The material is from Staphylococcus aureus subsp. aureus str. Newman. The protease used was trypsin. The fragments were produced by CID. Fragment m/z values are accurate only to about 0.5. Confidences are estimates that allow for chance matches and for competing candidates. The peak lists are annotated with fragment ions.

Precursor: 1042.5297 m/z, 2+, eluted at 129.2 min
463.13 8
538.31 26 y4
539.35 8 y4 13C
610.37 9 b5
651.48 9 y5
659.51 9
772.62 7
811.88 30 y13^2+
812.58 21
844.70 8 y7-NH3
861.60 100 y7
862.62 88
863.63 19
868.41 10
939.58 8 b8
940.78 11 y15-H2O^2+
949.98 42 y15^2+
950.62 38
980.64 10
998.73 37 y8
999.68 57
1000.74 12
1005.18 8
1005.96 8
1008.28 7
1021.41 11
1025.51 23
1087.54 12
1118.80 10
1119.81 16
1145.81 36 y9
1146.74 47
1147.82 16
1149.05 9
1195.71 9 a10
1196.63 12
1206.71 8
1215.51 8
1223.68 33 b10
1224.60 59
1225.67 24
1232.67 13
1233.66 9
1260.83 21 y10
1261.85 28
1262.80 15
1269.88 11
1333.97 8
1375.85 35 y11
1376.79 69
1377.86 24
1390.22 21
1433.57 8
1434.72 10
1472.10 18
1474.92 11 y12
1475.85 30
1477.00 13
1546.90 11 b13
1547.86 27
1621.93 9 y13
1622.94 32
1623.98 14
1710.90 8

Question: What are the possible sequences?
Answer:
1. ADYIFVDDFHPLIYTVR: 99%

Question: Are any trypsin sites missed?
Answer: Missed sites: 0.

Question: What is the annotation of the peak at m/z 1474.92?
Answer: The ion y12 accounts for m/z 1474.92: the last 12 residues (VDDFHPLIYTVR), charge 1+.

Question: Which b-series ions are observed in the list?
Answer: b5, b8, b10 and b13.